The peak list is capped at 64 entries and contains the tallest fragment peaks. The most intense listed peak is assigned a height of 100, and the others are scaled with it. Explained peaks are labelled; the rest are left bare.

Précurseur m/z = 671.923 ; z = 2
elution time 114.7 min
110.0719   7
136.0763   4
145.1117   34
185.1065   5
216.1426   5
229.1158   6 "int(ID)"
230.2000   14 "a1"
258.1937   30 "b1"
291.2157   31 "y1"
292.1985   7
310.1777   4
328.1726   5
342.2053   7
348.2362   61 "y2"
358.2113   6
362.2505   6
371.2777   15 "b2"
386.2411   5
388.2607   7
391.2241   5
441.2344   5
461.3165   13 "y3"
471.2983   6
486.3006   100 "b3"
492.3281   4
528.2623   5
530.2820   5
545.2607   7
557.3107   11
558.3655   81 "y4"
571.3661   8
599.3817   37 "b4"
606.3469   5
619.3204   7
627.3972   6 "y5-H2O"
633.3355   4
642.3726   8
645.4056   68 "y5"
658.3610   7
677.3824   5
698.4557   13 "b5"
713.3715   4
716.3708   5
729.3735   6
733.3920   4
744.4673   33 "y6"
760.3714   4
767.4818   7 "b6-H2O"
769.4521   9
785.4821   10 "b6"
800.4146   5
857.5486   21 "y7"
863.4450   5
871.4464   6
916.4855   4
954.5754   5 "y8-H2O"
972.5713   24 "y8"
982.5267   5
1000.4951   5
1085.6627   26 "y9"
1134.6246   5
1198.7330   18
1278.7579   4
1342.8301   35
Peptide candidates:
1. (itraq4)-IIDLVSPIGK(itraq4) 99%
Mods: an iTRAQ 4-plex tag on the N-terminus and an iTRAQ 4-plex tag on K10 | Calculated monoisotopic mass: 1341.8475 Da | Bonds covered: 9 of 9 | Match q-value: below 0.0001 | Protein match: Transcription termination factor Rho (rho, A0A2W1K5R8) | Position in protein: 161-170 | Taxon: Acidithiobacillus ferrooxidans | Order not shown by the fragments: none

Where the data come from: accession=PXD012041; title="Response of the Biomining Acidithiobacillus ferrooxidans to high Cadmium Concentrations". This one is from Acidithiobacillus ferrooxidans ATCC 53993. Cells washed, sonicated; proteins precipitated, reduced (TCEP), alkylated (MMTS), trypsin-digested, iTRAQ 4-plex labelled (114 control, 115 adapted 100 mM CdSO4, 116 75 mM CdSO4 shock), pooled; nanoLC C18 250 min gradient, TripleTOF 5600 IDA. Recorded for this sample: strain: ATCC 53993; material: cells; itraq mix: control (114), adapted to 100 mM CdSO4 (115), 60 min shock in 75 mM CdSO4 (116). Digestion was done with trypsin. Instrument of acquisition: TripleTOF 5600.